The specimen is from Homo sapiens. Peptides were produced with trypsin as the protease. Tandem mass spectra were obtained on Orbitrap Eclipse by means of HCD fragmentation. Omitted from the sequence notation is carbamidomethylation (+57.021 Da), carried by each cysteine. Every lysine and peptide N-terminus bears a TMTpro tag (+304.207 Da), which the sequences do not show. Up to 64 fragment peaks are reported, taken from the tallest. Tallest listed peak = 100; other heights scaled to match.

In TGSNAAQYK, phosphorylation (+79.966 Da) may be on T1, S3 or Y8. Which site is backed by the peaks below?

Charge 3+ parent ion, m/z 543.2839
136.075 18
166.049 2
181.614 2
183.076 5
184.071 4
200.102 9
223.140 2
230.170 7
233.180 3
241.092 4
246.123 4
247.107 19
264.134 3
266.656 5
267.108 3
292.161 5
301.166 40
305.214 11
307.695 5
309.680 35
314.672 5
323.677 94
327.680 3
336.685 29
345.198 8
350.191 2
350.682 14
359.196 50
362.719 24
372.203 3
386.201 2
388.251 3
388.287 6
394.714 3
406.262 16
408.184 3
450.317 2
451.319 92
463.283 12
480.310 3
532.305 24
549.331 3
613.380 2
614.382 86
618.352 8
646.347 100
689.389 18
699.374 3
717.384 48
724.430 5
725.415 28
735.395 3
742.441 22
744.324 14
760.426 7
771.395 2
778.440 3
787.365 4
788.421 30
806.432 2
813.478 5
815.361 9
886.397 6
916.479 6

The modification lies on S3, hence TGS(ph)NAAQYK. Supporting ion data: b1 at 406.262 and b2 at 463.283. Fit: S3, not T1. S3 fits y2 at 614.382, y3 at 742.441 and b4 at 744.324; the alternative, Y8, fails to.

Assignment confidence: 99%
Ion assignments: Y immonium (136.075), internal-AQ (200.102), intact tag (305.214), y2^2 (307.695), b1 (406.262), y1 (451.319), b2 (463.283), b3-98 (532.305), y2 (614.382), b4-98 (646.347), b5-98 (717.384), y3-18 (724.430), y3-17 (725.415), y3 (742.441), b4 (744.324), a5 (787.365), b6-98 (788.421), y4 (813.478), b5 (815.361), b6 (886.397), b7-98 (916.479)